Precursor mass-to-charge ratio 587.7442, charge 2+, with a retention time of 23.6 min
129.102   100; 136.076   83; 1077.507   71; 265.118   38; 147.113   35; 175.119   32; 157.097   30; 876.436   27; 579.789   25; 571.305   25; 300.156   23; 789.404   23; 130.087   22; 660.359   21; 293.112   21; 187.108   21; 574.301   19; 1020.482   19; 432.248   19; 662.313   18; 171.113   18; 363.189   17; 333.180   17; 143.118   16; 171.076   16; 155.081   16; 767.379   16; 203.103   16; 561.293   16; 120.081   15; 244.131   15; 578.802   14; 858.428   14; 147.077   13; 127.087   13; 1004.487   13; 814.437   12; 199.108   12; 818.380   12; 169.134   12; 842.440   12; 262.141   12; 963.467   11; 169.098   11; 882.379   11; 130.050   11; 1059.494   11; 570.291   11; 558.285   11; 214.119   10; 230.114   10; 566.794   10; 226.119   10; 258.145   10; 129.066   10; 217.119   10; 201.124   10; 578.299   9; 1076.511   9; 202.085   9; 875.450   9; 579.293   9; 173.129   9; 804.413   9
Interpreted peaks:
ion	m/z
y1	147.113
y7	882.379
b2	293.112
y1-H2O	129.102
y1-NH3	130.087
a2	265.118
immonium Y	136.076
Best candidate: YEEM[Oxidation]VDNMK (prob. 65%); alternatively YEEMVDNM[Oxidation]K (prob. 20%)
Localization is not certain.

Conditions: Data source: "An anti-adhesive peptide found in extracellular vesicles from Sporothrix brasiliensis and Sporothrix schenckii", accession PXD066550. The sample was obtained from Sporothrix sp. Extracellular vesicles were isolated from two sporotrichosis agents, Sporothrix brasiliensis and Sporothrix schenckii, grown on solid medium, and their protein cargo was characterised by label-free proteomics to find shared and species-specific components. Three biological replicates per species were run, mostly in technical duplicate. Peptides were generated by digestion with trypsin. The spectra come from Orbitrap Exploris 480, and fragmentation was by HCD.